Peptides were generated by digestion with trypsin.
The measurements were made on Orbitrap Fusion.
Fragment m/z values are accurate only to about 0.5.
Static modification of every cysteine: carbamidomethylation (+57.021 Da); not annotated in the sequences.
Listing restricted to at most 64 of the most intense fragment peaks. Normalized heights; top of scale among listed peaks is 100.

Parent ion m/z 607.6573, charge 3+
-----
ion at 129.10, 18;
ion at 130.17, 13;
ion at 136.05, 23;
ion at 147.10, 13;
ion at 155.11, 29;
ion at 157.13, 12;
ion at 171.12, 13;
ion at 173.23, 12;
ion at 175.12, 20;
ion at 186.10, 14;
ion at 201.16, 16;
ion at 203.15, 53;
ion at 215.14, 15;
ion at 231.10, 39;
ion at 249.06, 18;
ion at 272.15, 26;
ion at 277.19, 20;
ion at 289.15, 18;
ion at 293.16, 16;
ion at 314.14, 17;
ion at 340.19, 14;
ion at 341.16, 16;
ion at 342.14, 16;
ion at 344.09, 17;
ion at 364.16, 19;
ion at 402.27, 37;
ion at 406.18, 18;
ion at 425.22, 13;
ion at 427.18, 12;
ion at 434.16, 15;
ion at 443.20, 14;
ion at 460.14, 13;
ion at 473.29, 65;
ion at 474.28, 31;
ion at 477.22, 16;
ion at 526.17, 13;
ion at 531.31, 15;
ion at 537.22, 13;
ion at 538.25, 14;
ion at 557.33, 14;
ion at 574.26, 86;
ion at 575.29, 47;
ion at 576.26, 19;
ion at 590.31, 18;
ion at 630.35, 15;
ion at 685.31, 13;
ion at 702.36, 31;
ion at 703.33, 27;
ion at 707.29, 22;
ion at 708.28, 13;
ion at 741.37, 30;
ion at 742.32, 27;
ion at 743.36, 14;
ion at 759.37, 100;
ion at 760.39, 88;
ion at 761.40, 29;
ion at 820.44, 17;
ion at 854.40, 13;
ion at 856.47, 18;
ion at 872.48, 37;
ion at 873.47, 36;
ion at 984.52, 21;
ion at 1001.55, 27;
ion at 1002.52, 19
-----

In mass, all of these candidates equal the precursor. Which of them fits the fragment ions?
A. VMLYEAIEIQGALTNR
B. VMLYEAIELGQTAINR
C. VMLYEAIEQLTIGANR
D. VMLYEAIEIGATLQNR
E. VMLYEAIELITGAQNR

It is B, VMLYEAIELGQTAINR.

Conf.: 0.99
Assignments: 136.05 = Y immonium; 157.13 = y1-H2O; 175.12 = y1; 203.15 = a2; 231.10 = b2; 272.15 = y2-NH3; 289.15 = y2; 344.09 = b3; 402.27 = y3; 473.29 = y4; 557.33 = y5-NH3; 574.26 = y5; 685.31 = y6-NH3; 702.36 = y6; 707.29 = b6; 708.28 = b6 13C; 741.37 = y7-H2O; 759.37 = y7; 820.44 = b7; 872.48 = y8; 984.52 = y9-NH3; 1001.55 = y9; 1002.52 = y9 13C